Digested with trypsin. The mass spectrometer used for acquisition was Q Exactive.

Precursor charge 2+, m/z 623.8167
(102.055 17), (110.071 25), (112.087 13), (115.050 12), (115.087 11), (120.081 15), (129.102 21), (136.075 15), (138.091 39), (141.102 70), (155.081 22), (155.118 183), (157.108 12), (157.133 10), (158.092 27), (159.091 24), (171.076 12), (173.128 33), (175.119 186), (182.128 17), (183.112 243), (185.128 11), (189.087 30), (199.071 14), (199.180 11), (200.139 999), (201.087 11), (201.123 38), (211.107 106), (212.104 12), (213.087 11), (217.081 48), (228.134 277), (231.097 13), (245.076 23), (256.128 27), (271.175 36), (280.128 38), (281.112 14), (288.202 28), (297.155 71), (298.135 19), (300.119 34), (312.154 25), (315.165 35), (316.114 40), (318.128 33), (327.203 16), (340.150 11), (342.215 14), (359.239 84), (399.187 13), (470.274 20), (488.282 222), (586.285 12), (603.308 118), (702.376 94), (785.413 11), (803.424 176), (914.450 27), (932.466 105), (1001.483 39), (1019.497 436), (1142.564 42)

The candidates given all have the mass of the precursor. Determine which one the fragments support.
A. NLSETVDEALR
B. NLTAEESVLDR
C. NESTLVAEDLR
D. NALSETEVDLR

Candidate A. Counting the matched b and y ions gives 11 for A, 3 for B, 4 for C and 2 for D.

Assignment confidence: 99%
Marked peaks:
102.055	immonium E
112.087	immonium R-NH3
157.108	y(1)-H2O
157.133	AL-CO internal
158.092	y(1)-NH3
173.128	LS-CO internal
175.119	y(1)
183.112	LS-H2O internal
185.128	AL internal
189.087	SE-CO internal
199.071	SE-H2O internal
200.139	a(2)
201.087	EA internal
201.123	LS internal
211.107	b(2)-NH3
213.087	ET-H2O internal
217.081	SE internal
228.134	b(2)
231.097	ET internal
245.076	DE internal
271.175	y(2)-NH3
288.202	y(2)
297.155	b(3)-H2O
300.119	SET-H2O internal
315.165	b(3)
316.114	DEA internal
318.128	SET internal
342.215	y(3)-NH3
359.239	y(3)
470.274	y(4)-H2O
488.282	y(4)
586.285	y(5)-NH3
603.308	y(5)
702.376	y(6)
785.413	y(7)-H2O
803.424	y(7)
914.450	y(8)-H2O
932.466	y(8)
1001.483	y(9)-H2O
1019.497	y(9)